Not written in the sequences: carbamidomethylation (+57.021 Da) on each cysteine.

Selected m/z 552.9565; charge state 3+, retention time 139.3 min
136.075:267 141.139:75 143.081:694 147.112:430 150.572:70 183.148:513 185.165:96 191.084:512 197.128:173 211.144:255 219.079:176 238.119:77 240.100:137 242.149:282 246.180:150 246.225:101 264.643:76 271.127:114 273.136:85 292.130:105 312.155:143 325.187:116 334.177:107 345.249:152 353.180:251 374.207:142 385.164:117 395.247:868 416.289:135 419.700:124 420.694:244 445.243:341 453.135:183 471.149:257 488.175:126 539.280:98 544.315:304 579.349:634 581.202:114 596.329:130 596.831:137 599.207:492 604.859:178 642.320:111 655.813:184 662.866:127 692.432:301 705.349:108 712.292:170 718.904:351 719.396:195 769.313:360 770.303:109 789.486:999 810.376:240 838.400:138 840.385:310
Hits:
1. SMLDQLGVPLYAVVK, carrying an aluminium ion in place of three protons (+23.958 Da) at an undetermined site (good, 90%)
Protein: Peroxiredoxin-like 2A (PRXL2A, Q9BRX8); Residues: 100-114
Fragment matches:
imm Y: 136.08
y1: 147.11
internal PL-CO: 183.15
a2: 191.08
internal VP: 197.13
internal PL: 211.14
b2: 219.08
internal QL: 242.15
y2: 246.18
internal YAV: 334.18
y3: 345.25
internal PLY: 374.21
y7++: 395.25
y4: 416.29
internal PLYA: 445.24
b4-H2O: 453.14
b4: 471.15
internal PLYAV: 544.32
y5: 579.35
b5-H2O: 581.20
b5: 599.21
y6: 692.43
b6: 712.29
b7: 769.31
y7: 789.49

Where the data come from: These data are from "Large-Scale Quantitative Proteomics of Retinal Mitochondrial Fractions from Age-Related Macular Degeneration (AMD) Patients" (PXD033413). Material from Homo sapiens was analysed. Conditions of this sample: material: retinal pigment epithelium, organelle-enriched fraction; clinical group: early AMD (Minnesota Grading System stage 2). Digestion was done with trypsin. Mass spectrometer used: Orbitrap Fusion Lumos.